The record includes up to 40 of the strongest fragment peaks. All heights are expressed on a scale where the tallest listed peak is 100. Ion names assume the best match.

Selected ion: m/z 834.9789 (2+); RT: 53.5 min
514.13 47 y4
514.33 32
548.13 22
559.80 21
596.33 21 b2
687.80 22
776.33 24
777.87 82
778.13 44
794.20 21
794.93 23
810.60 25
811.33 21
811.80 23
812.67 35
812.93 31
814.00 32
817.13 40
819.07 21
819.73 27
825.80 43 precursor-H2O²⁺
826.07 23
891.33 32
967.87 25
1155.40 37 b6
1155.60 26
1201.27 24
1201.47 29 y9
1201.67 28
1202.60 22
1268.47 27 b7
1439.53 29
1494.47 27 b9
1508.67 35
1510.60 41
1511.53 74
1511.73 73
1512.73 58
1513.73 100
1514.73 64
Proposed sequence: (+304.21)-YQK(+114.03)STELLIR
Probability: 30%
Alternatives: anything else (70%)
Measured neutral mass: 1667.943 Da

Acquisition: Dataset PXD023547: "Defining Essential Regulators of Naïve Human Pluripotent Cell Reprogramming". Organism of origin: Homo sapiens. Sample details: material: pluripotent stem cell chromatin; extract: anti-PCGF3+5 chromatin immunoprecipitation (RIME). Enzymatic digestion was performed using trypsin. Note that the data were acquired on Orbitrap Fusion Lumos with CID fragmentation. Expect fragment mass errors of up to 0.5 m/z.